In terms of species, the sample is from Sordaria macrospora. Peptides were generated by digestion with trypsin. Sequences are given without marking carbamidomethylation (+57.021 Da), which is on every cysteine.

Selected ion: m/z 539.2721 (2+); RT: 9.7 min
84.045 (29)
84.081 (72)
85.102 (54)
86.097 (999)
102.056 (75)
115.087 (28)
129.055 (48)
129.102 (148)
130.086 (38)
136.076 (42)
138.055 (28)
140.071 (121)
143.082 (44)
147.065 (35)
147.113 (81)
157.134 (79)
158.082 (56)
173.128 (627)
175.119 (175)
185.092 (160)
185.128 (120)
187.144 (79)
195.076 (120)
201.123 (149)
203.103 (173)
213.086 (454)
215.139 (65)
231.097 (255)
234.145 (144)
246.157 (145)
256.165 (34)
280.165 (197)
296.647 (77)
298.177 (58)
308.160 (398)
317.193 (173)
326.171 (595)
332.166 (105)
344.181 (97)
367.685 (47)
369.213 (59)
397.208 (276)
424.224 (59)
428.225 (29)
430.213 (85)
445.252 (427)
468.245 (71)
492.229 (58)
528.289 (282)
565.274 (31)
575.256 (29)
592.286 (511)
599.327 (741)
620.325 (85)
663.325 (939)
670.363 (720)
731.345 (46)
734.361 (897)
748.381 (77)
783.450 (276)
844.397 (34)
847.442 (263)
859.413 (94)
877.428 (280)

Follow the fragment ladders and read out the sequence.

The neutral mass is 1076.530 Da for the 2+ precursor at m/z 539.2721.

From a start of water plus a proton (19.018), the y ions read from the C-terminal end:
y1 175.119: +156.101 = R
y2 246.157: +71.038 = A
y3 317.193: +71.036 = A
y4 445.252: +128.059 = Q
y5 592.286: +147.034 = M(+15.99)
y6 663.325: +71.039 = A
y7 734.361: +71.036 = A
y8 847.442: +113.081 = L/I
From the last y ion up to MH+: 230.09 = a gap that may be E + T, or M + V (this step gives no order)

b ladder as read from the N-terminus, with a proton (1.007) as the base:
b2 231.097: +230.090 = a gap that may be E + T, or M + V (this step gives no order)
b3 344.181: +113.084 = L/I

Partial sequence: {230.090}LAAM(+15.99)QAAR. Each L may be isoleucine.

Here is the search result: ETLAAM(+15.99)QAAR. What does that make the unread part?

The gap of 230.090 is ET, calculated 230.090.
Whole peptide: calculated 1076.528 Da, measured 1076.530.

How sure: almost certain
Assignments: {"84.045": "immonium E-H2O", "86.097": "immonium L/I", "102.056": "a(1)", "115.087": "int AA-CO", "143.082": "int AA", "157.134": "int LA-CO", "175.119": "y(1)", "185.128": "int LA", "187.144": "int TL-CO", "203.103": "a(2)", "213.086": "b(2)-H2O", "215.139": "int TL", "231.097": "b(2)", "246.157": "y(2)", "256.165": "int LAA", "296.647": "y(5)++", "317.193": "y(3)", "326.171": "b(3)-H2O", "332.166": "y(6)++", "344.181": "b(3)", "367.685": "y(7)++", "397.208": "b(4)-H2O", "424.224": "y(8)++", "428.225": "y(4)-NH3", "445.252": "y(4)", "468.245": "b(5)-H2O", "528.289": "y(5)-CH4SO", "575.256": "y(5)-NH3", "592.286": "y(5)", "599.327": "y(6)-CH4SO", "663.325": "y(6)", "670.363": "y(7)-CH4SO", "734.361": "y(7)", "783.450": "y(8)-CH4SO", "847.442": "y(8)"}